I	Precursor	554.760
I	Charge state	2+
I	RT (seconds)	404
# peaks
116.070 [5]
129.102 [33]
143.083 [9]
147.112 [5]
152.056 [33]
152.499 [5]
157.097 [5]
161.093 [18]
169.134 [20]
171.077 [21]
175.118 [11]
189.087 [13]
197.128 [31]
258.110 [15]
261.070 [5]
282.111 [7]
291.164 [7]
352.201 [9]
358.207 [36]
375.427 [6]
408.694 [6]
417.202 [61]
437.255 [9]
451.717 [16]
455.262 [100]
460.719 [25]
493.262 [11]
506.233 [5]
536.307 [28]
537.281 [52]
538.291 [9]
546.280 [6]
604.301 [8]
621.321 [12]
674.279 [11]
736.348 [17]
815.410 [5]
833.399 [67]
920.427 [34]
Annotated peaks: 129.102 [y1-H2O]; 147.112 [y1]; 161.093 [a2]; 171.077 [b2-H2O]; 189.087 [b2]; 258.110 [b3-H2O]; 291.164 [y3]; 408.694 [y8-NH3^2+]; 417.202 [y8^2+]; 451.717 [y9-H2O^2+]; 460.719 [y9^2+]; 493.262 [y5]; 604.301 [y6-NH3]; 621.321 [y6]; 736.348 [y7]; 833.399 [y8]; 920.427 [y9]
First choice: TSSPDQTTSGK
Estimated probability: 99%
Molecular formula: C43H73N13O21
Calculated mass: 1107.5044 Da
Source protein: Dihydrolipoyllysine-residue succinyltransferase (Amuc_1692, B2UM66)
Location: 115-125
Protein's organism: Akkermansia muciniphila
Order not shown by the fragments: T1-S2, S9-G10

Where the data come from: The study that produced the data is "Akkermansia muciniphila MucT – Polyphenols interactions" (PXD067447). The origin of the sample is Akkermansia muciniphila ATCC BAA-835. Conditions of this sample: strain: MucT (ATCC BAA-835); material: cells; medium: basal medium; treatment: vehicle control; time: 21 h. The enzyme used for digestion was trypsin. The mass spectrometer used was Orbitrap Exploris 480, with HCD as the fragmentation method.